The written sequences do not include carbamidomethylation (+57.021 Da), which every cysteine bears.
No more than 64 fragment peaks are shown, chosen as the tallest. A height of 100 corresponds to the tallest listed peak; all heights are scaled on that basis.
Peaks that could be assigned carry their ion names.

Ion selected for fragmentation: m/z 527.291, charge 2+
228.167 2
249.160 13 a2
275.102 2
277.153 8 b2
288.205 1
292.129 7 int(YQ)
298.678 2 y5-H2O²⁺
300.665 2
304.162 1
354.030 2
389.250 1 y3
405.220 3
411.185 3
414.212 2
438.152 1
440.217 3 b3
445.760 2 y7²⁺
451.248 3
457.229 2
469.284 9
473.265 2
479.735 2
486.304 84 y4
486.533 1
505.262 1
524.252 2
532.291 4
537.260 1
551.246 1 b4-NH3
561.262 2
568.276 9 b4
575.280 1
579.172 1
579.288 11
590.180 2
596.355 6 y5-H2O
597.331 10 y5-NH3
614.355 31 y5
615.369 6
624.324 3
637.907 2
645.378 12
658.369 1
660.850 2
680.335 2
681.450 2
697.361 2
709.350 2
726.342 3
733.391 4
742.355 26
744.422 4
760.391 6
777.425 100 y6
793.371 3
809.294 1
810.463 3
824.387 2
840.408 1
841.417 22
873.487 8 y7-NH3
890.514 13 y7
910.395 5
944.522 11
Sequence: YLYQPLTR 0.98
Modifications: none; Bond coverage: 5 of 7; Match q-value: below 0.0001; Observed mass: 1052.567 Da; Residues whose order the peaks leave open: L6-R8

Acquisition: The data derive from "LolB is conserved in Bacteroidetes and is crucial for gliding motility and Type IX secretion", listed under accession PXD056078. Biological source: Flavobacterium johnsoniae. The digestion used trypsin. The experiment used timsTOF Pro as its mass spectrometer.